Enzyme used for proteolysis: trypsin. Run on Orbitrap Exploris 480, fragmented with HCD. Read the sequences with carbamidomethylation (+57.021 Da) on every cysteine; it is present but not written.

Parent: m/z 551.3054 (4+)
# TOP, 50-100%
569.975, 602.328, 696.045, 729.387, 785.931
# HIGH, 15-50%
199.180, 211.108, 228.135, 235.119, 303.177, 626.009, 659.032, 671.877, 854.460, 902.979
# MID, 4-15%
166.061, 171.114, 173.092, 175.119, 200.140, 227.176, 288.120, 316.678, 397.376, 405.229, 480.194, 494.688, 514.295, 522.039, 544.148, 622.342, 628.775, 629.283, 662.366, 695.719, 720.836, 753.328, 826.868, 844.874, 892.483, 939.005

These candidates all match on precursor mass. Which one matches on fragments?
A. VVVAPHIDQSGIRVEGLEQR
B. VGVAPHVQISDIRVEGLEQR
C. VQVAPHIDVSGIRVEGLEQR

Answer C: VQVAPHIDVSGIRVEGLEQR.

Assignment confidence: 99%
Peak identities: 171.11 is VA internal, 175.12 is y1, 200.14 is a2, 211.11 is b2-NH3, 228.14 is b2, 235.12 is PH internal, 303.18 is y2, 316.68 is b6++, 569.98 is y15+++, 602.33 is y5, 622.34 is y11++, 626.01 is y17+++, 659.03 is y18+++, 671.88 is y12++, 729.39 is y13++, 785.93 is y14++, 854.46 is y15++, 902.98 is y16++